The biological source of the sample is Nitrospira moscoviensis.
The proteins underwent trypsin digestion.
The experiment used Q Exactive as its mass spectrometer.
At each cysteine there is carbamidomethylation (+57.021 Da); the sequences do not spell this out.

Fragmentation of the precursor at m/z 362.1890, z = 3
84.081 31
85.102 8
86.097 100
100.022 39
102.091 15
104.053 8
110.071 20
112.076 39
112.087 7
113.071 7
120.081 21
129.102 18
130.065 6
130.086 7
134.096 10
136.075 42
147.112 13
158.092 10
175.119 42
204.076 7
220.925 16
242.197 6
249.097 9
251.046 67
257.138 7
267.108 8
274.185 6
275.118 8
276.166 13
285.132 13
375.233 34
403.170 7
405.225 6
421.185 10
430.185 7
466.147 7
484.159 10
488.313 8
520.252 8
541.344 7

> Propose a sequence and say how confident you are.
1) EHGCLLVTR	99%

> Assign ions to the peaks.
175.12 → y1 +R
276.17 → y2 +T
375.23 → y3 +V
488.31 → y4 +L
267.11 → b2 +EH
484.16 → b4 +GC
158.09 → y1-NH3
249.10 → b2-H2O
466.15 → b4-H2O
86.10 → L/I immonium
110.07 → H immonium
112.09 → R-NH3 immonium

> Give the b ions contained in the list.
b2 and b4.

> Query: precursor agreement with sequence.
Calculated m/z 362.1904 implies an error of -4.0 ppm.